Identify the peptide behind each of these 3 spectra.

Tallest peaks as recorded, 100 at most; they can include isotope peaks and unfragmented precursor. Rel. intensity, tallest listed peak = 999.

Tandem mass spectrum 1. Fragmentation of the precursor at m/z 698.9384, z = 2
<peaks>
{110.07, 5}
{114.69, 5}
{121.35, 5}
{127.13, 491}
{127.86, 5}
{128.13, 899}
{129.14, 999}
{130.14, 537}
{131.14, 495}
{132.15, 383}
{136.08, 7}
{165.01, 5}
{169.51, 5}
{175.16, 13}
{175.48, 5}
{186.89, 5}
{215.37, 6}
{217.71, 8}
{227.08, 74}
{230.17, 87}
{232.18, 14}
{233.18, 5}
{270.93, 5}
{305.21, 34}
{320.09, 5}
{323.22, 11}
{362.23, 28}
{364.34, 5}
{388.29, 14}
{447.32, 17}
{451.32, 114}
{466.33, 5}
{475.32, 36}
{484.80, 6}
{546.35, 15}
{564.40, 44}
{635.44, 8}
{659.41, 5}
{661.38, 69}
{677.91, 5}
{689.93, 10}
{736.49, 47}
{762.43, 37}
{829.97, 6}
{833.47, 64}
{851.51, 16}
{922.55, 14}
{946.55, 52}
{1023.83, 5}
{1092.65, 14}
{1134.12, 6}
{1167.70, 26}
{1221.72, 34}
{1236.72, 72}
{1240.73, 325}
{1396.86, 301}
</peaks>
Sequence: [TMTpro]-GLADTALK[TMTpro] (0.99)
PTMs: a TMTpro tag on the N-terminus and a TMTpro tag on K8 | Formula: C50[13C]14H111N11[15N]4O18 | Error: +2.9 ppm | Share of listed intensity explained: 85%
Peak labels: 127.13 -> tag reporter, 128.13 -> tag reporter, 129.14 -> tag reporter, 130.14 -> tag reporter, 131.14 -> tag reporter, 132.15 -> tag reporter, 305.21 -> tag ion, 362.23 -> b1, 447.32 -> a2, 451.32 -> y1, 475.32 -> b2, 546.35 -> b3, 564.40 -> y2, 635.44 -> y3, 661.38 -> b4, 689.93 -> precursor-H2O²⁺, 736.49 -> y4, 762.43 -> b5, 833.47 -> b6, 851.51 -> y5, 922.55 -> y6, 946.55 -> b7, 1396.86 -> precursor

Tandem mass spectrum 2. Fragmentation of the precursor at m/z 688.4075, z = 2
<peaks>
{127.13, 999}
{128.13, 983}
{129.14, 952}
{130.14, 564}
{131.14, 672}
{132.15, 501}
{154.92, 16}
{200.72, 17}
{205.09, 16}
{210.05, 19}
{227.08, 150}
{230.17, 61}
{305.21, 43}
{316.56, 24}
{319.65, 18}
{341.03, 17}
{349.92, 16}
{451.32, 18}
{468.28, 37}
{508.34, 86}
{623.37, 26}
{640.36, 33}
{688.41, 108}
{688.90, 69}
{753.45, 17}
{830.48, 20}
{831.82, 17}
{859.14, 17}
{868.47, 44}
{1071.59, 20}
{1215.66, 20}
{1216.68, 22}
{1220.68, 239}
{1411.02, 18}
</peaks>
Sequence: [TMTpro]-YATIDGK[TMTpro] (0.98)
PTMs: a TMTpro tag on the N-terminus and a TMTpro tag on K7 | Formula: C50[13C]14H104N10[15N]4O18 | Error: +0.0 ppm | Share of listed intensity explained: 86%
Peak labels: 127.13 -> tag reporter, 128.13 -> tag reporter, 129.14 -> tag reporter, 130.14 -> tag reporter, 131.14 -> tag reporter, 132.15 -> tag reporter, 305.21 -> tag ion, 451.32 -> y1, 468.28 -> b1, 508.34 -> y2, 623.37 -> y3, 640.36 -> b3, 688.41 -> precursor²⁺, 753.45 -> b4, 868.47 -> b5

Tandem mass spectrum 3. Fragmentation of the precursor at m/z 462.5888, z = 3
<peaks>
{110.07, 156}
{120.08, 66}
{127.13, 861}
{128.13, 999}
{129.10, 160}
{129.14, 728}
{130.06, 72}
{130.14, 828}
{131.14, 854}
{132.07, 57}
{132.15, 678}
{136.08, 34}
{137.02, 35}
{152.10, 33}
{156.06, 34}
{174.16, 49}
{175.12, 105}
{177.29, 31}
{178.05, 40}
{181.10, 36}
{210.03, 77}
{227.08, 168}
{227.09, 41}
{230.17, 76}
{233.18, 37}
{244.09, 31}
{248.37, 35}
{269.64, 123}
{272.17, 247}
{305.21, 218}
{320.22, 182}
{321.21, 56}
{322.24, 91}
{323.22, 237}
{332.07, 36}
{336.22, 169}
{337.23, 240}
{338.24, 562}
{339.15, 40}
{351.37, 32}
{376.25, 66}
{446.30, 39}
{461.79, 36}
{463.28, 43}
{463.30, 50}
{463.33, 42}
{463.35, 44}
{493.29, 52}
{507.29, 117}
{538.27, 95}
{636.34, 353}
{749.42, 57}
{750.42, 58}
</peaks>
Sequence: [TMTpro]-AMEIVHEPR (0.99)
PTMs: a TMTpro tag on the N-terminus | Formula: C54[13C]7H101N15[15N]2O17S | Error: -0.9 ppm | Share of listed intensity explained: 68%
Peak labels: 110.07 -> immonium H, 127.13 -> tag reporter, 128.13 -> tag reporter, 129.14 -> tag reporter, 130.14 -> tag reporter, 131.14 -> tag reporter, 132.15 -> tag reporter, 175.12 -> y1, 269.64 -> y4²⁺, 272.17 -> y2, 305.21 -> tag ion, 376.25 -> b1, 507.29 -> b2, 538.27 -> y4, 636.34 -> b3, 749.42 -> b4, 750.42 -> y6

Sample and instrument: Digest: trypsin. Spectra from Orbitrap Exploris 480. These are deconvoluted peaks, so an ion of higher charge, the precursor included, can appear at its 1+ m/z.